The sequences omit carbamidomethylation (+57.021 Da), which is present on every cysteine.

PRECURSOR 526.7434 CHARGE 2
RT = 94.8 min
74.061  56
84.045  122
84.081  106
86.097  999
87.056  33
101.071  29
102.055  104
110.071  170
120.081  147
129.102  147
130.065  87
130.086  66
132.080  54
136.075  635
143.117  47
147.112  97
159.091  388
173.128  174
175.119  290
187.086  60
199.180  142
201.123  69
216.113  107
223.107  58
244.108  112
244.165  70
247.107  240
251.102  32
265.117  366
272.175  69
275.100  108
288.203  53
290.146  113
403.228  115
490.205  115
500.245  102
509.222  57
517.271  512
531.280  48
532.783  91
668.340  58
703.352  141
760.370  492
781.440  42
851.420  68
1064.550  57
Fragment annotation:
y1: 175.119
y2: 290.146
y3: 403.228
y4: 517.271
y5: 703.352
y6: 760.370
y4-17: 500.245
b2-18: 275.100
a1: 102.055
a2: 265.117
internal-GW-28: 216.113
internal-GW: 244.108
imm. E-18: 84.045
imm. L/I: 86.097
imm. N: 87.056
imm. Y: 136.075
imm. W: 159.091
Interpretation: EYGWNLDR
Reliability: confident
Molecular formula: C47H65N13O15
Intensity explained: 65%
Backbone bonds with an ion: 6 of 7
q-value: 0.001
Organism: Homo sapiens
Order not fixed by the main ion series: E1-Y2

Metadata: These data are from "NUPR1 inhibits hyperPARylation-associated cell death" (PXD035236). Source organism: Homo sapiens. Recorded for this sample: strain: MiaPaCa-2; material: cell lysate immunoprecipitate; genotype: Flag-NUPR1 overexpression; treatment: glucose starvation; time: 24 h; extract: anti-Flag immunoprecipitation. Enzyme: trypsin. MS2 spectra: HCD, acquired on Q Exactive Plus.